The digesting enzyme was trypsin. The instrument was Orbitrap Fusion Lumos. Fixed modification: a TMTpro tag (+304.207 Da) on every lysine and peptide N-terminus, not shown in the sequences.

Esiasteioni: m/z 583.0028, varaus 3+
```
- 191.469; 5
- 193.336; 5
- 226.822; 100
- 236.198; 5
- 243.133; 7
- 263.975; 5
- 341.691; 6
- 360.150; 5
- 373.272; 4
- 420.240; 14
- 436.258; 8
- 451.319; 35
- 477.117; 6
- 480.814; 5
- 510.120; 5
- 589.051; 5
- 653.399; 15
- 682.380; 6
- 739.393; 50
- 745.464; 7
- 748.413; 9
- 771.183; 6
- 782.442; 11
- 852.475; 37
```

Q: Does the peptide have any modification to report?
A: Yes, the peptide carries deamidation on N1.

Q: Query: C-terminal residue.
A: Lysine, K.

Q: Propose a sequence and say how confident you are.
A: {"N[Deamidated]YVGLIEAMK": "confident, 99%"}

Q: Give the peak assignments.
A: 243.13 int(IE), 420.24 b(1), 451.32 y(1), 653.40 y(3), 682.38 b(3), 739.39 b(4), 782.44 y(4), 852.48 b(5)